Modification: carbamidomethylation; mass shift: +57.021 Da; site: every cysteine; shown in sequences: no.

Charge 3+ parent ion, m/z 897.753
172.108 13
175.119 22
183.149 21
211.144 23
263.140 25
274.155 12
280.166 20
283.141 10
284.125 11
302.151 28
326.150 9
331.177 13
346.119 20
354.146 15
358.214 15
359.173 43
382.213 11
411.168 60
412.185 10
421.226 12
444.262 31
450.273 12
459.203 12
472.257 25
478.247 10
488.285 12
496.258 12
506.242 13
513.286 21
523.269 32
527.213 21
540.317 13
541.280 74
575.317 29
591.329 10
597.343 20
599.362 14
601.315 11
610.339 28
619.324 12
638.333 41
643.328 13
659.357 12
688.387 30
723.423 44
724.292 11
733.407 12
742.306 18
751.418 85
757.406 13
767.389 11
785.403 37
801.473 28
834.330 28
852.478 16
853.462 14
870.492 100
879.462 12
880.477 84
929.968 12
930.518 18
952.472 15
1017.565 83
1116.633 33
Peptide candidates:
1) CGQLCSGAPGEQDSQVSEILSALER [90%]
Bond coverage: 10 of 24 | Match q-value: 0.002
Annotation: {"y1": 175.119, "y4": 488.285, "y5": 575.317, "y7": 801.473, "y8": 930.518, "y9": 1017.565, "y10": 1116.633, "b3": 346.119, "b4": 459.203, "b8": 834.330, "GAPG internal": 283.141, "PGE internal": 284.125, "PGEQ internal": 412.185, "PGEQD internal": 527.213}

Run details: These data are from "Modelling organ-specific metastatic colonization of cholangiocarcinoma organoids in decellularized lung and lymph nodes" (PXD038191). Organism(s): Homo sapiens. Sample conditions: material: decellularized lung tissue. Proteolysis was carried out with trypsin. Tandem mass spectra were obtained on Orbitrap Fusion Lumos by means of HCD fragmentation.